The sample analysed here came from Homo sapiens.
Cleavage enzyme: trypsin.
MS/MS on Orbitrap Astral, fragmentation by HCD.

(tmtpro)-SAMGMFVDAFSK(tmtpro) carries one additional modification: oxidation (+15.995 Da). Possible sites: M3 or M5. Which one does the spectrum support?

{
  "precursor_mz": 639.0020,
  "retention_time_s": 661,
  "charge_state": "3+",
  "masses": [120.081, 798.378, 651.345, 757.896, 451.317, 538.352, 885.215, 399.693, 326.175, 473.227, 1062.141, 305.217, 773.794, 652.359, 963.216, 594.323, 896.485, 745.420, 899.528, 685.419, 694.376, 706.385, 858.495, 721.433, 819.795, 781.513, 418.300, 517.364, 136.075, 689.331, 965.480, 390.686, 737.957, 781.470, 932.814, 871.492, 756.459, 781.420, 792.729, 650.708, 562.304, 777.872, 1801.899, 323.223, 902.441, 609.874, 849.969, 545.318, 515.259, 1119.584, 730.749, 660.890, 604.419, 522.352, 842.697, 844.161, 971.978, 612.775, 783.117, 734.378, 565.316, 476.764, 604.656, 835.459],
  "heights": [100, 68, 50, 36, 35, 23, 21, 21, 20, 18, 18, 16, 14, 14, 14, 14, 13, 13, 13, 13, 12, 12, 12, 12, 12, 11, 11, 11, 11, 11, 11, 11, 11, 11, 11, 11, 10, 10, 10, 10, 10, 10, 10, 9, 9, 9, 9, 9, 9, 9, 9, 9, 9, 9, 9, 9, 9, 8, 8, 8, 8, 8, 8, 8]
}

It is on M5, making the peptide (tmtpro)-SAMGM(ox)FVDAFSK(tmtpro). M5 accounts for b3 at 594.323 and b4 at 651.345, which M3 cannot do.

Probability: 0.99
Peak assignments: y1 +K(tmtpro) at 451.317, y2 +S at 538.352, y3 +F at 685.419, y4 +A at 756.459, y5 +D at 871.492, b3 +(tmtpro)-SAM at 594.323, b4 +G at 651.345, b5 +M(ox) at 798.378, b5-CH4SO at 734.378, F immonium at 120.081